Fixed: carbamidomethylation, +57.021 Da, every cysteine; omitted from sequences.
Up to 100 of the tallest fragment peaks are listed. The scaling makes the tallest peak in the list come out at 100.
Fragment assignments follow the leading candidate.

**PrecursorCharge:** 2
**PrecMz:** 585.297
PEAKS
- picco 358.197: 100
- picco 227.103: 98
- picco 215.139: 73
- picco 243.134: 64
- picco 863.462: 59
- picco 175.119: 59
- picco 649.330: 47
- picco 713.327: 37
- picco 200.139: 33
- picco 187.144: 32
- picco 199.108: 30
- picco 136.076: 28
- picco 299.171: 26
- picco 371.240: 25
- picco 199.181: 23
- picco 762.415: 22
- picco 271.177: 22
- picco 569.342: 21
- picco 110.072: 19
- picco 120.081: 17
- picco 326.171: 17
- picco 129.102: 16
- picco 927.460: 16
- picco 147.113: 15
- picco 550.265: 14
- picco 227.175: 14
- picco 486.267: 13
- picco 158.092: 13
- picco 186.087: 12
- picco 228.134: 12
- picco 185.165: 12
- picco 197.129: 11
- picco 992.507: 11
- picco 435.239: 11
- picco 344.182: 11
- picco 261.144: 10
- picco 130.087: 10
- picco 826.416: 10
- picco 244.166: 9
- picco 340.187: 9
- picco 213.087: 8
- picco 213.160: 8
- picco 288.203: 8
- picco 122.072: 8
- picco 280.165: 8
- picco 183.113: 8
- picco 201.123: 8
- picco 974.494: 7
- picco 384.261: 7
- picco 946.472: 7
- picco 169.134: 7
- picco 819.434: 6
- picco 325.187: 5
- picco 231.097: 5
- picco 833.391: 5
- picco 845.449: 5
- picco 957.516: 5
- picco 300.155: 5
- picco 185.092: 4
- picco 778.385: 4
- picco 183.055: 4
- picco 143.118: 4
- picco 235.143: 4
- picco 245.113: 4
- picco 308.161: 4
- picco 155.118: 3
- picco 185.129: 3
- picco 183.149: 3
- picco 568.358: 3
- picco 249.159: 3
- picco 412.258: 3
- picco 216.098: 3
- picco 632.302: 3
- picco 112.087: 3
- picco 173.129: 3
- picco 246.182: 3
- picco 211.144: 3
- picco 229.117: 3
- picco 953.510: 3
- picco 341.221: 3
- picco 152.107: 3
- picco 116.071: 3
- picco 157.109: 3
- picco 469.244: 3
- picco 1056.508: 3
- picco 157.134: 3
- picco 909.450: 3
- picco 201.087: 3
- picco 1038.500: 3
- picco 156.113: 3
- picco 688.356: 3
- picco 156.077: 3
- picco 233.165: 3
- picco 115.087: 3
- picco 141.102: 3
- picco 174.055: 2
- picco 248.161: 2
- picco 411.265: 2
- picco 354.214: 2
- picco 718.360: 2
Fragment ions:
R-NH3 immonium: 112.087
Y immonium: 136.076
y1-H2O: 157.109
y1-NH3: 158.092
y1: 175.119
a2: 215.139
b2: 243.134
y2-NH3: 271.177
y2: 288.203
b3-H2O: 326.171
b3: 344.182
y3-CH4SO: 371.240
y3: 435.239
y4-CH4SO: 486.267
y4: 550.265
y5-CH4SO: 649.330
y5: 713.327
y6-CH4SO: 762.415
y6: 826.416
y7-CH4SO: 863.462
y7-H2O: 909.450
y7: 927.460
y8-CH4SO: 992.507
y8-H2O: 1038.500
y8: 1056.508
Plausible peptides:
  LETLYDM[+15.9949]LR [99%]
Molecular formula: C51H84N12O17S; Calculated mass: 1168.5798 Da; Bonds covered: 8 of 8; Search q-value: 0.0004; Measured neutral mass: 1168.579 Da

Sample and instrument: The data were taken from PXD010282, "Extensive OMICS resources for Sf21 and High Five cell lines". The study's record names Spodoptera frugiperda and Trichoplusia ni. Sample details: strain: Sf21; material: cells; extract: tryptic peptides, high pH reversed-phase prefractionated; method: MaxQuant Andromeda peak list, HCD FTMS. The proteins were cleaved with trypsin. Multiply charged fragments may be listed at their singly charged m/z, since the data were charge-deconvoluted.